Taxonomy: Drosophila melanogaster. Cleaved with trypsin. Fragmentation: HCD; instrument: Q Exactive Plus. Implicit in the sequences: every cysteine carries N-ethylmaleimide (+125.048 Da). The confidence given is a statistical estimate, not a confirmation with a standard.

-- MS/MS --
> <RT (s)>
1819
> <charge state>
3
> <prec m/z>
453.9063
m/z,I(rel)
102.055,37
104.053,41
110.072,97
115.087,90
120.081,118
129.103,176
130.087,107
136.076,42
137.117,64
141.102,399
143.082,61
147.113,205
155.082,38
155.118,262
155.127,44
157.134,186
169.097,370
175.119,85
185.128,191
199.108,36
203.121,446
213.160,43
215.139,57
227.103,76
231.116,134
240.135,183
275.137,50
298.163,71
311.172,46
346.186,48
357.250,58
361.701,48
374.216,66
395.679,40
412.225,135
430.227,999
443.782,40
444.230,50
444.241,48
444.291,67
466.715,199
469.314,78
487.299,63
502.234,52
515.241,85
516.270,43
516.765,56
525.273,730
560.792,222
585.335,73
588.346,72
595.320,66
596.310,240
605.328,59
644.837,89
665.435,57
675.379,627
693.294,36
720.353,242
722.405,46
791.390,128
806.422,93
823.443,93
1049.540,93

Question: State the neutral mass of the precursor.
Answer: 1358.697 Da, i.e. (m/z − 1.00728) × 3.

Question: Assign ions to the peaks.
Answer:
| m/z | ion |
|---|---|
| 102.055 | immonium E |
| 110.072 | immonium H |
| 129.103 | y1-H2O |
| 130.087 | y1-NH3 |
| 141.102 | a2 |
| 147.113 | y1 |
| 169.097 | b2 |
| 240.135 | b3 |
| 311.172 | b4 |
| 357.250 | y3 |
| 361.701 | y6++ |
| 412.225 | y7++ |
| 430.227 | y12+++ |
| 502.234 | b10++ |
| 516.270 | y9-H2O++ |
| 516.765 | y9-NH3++ |
| 525.273 | y9++ |
| 560.792 | y10++ |
| 585.335 | y5 |
| 596.310 | y11++ |
| 644.837 | y12++ |
| 693.294 | internal PETHNN |
| 806.422 | y7-NH3 |
| 823.443 | y7 |
| 1049.540 | y9 |

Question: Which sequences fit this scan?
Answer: APAAPETHNNPLK
Confidence: 0.99
Other contenders: none
Further peaks fit a co-eluting peptide: VMSTLAQR (2+), giving y1 175.119, b2 231.116, y3 374.216, y4 487.299, y5 588.346, y6 675.379